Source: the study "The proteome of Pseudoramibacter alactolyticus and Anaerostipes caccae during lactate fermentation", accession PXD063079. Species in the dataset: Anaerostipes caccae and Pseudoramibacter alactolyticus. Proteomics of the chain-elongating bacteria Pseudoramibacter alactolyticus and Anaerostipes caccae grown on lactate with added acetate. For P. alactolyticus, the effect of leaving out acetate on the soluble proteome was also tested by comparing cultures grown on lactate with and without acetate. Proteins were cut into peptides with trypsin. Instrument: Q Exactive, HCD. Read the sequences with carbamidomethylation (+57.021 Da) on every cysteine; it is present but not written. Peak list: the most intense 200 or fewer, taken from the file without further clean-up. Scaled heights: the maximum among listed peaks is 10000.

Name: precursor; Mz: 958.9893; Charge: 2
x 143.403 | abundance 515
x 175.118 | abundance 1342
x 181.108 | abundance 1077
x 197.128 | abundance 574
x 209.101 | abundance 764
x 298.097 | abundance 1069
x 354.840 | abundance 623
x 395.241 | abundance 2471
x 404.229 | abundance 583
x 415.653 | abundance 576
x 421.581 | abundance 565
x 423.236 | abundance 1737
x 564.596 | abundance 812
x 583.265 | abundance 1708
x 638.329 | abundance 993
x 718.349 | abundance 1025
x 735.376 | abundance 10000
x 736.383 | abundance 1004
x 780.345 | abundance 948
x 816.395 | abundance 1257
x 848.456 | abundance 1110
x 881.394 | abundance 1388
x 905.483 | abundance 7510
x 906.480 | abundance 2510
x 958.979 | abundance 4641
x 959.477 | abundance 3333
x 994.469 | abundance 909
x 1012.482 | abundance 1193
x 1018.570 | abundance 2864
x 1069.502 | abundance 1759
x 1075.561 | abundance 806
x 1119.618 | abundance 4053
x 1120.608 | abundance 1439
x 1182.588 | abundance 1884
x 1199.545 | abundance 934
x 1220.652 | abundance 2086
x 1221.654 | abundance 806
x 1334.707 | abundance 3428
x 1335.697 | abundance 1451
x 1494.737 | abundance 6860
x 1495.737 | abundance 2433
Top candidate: ITAHCNTTIGLPGTFSAR (prob. 0.99)
Share of listed intensity explained: 90%
Protein: Ethanolamine ammonia-lyase large subunit (eutB, E6MIA1)
Taxon: Pseudoramibacter alactolyticus
Measured neutral mass: 1915.964 Da
Stretches of unproven order: I1-A3, G13-A17
Labelled peaks: 175.118 is y1, 181.108 is int AH-CO, 197.128 is b2-H2O, 209.101 is int AH, 298.097 is int HC, 395.241 is a4, 423.236 is b4, 583.265 is b5, 638.329 is y6, 718.349 is y7-NH3, 735.376 is y7, 736.383 is y7 isotope, 780.345 is b7-H2O, 816.395 is y15++, 848.456 is y8, 881.394 is b8-H2O, 905.483 is y9, 906.480 is y9 isotope, 958.979 is precursor++, 959.477 is precursor++ isotope, 994.469 is b9-H2O, 1012.482 is b9, 1018.570 is y10, 1069.502 is b10, 1119.618 is y11, 1182.588 is b11, 1220.652 is y12, 1221.654 is y12 isotope, 1334.707 is y13, 1494.737 is y14, 1495.737 is y14 isotope